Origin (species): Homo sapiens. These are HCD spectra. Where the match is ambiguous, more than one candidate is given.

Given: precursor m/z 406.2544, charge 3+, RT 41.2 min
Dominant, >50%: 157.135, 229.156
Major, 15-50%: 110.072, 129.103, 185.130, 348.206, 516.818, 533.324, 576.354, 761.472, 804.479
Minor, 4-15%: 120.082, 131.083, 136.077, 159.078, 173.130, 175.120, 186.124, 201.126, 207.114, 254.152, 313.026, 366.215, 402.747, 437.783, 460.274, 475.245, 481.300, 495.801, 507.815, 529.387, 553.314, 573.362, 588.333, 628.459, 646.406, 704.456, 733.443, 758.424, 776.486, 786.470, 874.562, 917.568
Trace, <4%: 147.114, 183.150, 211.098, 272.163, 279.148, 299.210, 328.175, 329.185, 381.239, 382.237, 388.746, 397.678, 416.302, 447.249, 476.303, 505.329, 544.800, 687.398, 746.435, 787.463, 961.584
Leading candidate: ALASLGKPLHPL, probability 0.99
Error: +6.1 ppm | Bonds covered: 9 of 11 | Protein's organism: Homo sapiens | Observed mass: 1215.741 Da | Stretches of unproven order: P8-L9, P11-L12
Identified fragments: 110.072 [imm. H]; 131.083 [int(AS-28)]; 157.135 [a2]; 159.078 [int(AS)]; 173.130 [int(SL-28)]; 185.130 [b2]; 186.124 [int(GK)]; 201.126 [int(SL)]; 229.156 [y2]; 254.152 [int(LAS-18)]; 272.163 [int(LAS)]; 299.210 [int(LGK)]; 329.185 [int(ASLG)]; 348.206 [y3-18]; 366.215 [y3]; 381.239 [y7^2+]; 437.783 [y8^2+]; 476.303 [int(KPLH)]; 481.300 [y9^2+]; 507.815 [y10-18^2+]; 516.818 [y10^2+]; 573.362 [y11^2+]; 576.354 [y5]; 704.456 [y6]; 761.472 [y7]; 874.562 [y8]; 961.584 [y9]